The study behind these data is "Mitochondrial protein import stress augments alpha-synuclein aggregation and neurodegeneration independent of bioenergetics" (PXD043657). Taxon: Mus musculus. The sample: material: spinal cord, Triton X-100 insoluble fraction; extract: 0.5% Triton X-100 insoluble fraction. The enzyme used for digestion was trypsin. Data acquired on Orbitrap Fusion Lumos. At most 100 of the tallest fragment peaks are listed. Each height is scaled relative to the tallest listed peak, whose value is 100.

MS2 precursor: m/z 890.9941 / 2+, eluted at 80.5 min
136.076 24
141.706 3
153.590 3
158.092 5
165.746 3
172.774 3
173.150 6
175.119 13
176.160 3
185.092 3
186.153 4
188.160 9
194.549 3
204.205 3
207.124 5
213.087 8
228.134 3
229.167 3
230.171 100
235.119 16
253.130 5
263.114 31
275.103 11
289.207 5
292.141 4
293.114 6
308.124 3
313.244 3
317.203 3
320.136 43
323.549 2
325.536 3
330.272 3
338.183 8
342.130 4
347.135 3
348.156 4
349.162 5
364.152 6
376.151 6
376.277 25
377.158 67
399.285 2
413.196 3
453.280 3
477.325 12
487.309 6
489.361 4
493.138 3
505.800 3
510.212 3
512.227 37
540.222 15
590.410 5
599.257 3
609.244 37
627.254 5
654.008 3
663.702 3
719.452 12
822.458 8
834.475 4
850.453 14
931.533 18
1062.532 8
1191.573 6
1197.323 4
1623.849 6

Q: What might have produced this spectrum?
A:
#1 (ac)-SYAEK(tmt)PDEITK(tmt), probability 99%

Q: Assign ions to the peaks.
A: y1 = 376.277; y2 = 477.325; y3 = 590.410; y4 = 719.452; y5 = 834.475; y6 = 931.533; b2 = 293.114; b3 = 364.152; b5 = 850.453; b7 = 1062.532; b8 = 1191.573; b2-H2O = 275.103; a5 = 822.458; int(PDE) = 342.130; immonium Y = 136.076; intact tag = 230.171

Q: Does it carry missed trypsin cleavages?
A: No, none.

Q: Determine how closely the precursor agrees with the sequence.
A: A theoretical m/z of 890.9903 puts the error at +4.3 ppm.

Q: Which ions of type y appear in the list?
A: y1, y2, y3, y4, y5 and y6.